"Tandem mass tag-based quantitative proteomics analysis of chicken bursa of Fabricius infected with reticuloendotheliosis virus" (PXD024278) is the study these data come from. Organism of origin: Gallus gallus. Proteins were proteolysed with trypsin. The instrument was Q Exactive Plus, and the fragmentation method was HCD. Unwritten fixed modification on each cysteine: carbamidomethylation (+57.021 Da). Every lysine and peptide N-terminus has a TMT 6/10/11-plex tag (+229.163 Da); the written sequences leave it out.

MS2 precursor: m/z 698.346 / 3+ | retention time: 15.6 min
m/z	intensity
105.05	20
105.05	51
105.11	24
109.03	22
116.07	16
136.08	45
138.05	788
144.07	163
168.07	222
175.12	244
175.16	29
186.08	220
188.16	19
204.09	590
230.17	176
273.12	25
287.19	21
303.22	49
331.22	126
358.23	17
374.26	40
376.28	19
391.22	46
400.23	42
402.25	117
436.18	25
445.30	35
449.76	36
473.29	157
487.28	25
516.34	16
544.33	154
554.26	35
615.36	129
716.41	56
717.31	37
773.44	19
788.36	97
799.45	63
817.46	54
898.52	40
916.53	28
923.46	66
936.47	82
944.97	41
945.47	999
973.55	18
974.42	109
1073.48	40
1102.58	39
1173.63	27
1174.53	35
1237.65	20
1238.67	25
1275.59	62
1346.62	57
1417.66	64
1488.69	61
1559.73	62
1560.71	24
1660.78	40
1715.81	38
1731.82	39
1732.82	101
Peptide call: TAAAATTVGEAYTYDR, carrying O-linked sugar of composition HexNAc1 (+203.079 Da) at an undetermined site, very likely
Measured neutral mass: 2092.016 Da
Fragment ions: 136.08 Y immonium, 138.05 HexNAc fragment oxonium, 144.07 HexNAc fragment oxonium, 168.07 HexNAc-2H2O oxonium, 175.12 y1, 186.08 HexNAc-H2O oxonium, 204.09 HexNAc oxonium, 230.17 cleaved tag, 273.12 y2-NH3, 303.22 a1, 331.22 b1, 374.26 a2, 402.25 b2, 436.18 y3-NH3, 445.30 a3, 473.29 b3, 516.34 a4, 544.33 b4, 554.26 y4, 615.36 b5, 716.41 b6, 717.31 y5, 788.36 y6, 799.45 b7-H2O, 817.46 b7, 898.52 b8-H2O, 916.53 b8, 945.47 Y0²⁺, 973.55 b9, 974.42 y8, 1073.48 y9, 1102.58 b10, 1173.63 b11, 1174.53 y10, 1275.59 y11, 1346.62 y12, 1417.66 y13, 1488.69 y14, 1559.73 y15